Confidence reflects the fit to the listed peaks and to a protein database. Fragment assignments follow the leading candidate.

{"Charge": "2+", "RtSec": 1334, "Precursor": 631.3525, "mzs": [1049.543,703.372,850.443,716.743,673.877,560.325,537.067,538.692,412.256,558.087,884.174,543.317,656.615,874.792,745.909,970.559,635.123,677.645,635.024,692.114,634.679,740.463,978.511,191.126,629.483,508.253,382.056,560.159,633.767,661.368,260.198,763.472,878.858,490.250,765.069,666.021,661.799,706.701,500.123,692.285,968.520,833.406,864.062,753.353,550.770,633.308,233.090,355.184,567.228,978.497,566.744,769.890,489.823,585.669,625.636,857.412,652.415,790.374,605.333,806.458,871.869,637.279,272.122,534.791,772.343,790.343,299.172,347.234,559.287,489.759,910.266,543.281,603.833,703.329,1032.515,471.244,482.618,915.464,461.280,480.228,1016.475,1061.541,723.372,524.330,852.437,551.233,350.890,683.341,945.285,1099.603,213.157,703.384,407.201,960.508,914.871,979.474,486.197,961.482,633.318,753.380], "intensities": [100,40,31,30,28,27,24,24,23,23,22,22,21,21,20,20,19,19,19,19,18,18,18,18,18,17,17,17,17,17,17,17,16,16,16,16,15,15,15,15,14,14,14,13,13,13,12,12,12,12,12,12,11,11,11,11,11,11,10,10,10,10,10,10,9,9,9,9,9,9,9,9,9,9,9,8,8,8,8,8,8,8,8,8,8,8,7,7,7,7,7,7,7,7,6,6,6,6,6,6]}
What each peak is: b2 at 213.157 | y2 at 260.198 | VAQ internal at 299.172 | y3 at 347.234 | b4 at 412.256 | y4 at 461.280 | y8^2 at 489.759 | y6 at 703.372 | y7-17 at 833.406 | y7 at 850.443 | b8 at 915.464 | y8-18 at 960.508 | y8-17 at 961.482 | y8 at 978.497 | y9-17 at 1032.515 | y9 at 1049.543
Ranking:
1) LVAQFQNNSKL 0.99
PTMs: none
Elemental formula: C56H92N16O17
Explained intensity: 21%
Bonds covered: 7 of 10
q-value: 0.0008
Protein's organism: Mus musculus
Precursor neutral mass: 1260.690 Da

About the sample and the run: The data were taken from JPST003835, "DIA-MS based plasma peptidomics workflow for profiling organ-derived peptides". The sample was obtained from Mus musculus. Recorded for this sample: material: liver; extract: endogenous peptide extract. The experiment did not involve protease digestion of the sample. Source instrument: timsTOF HT.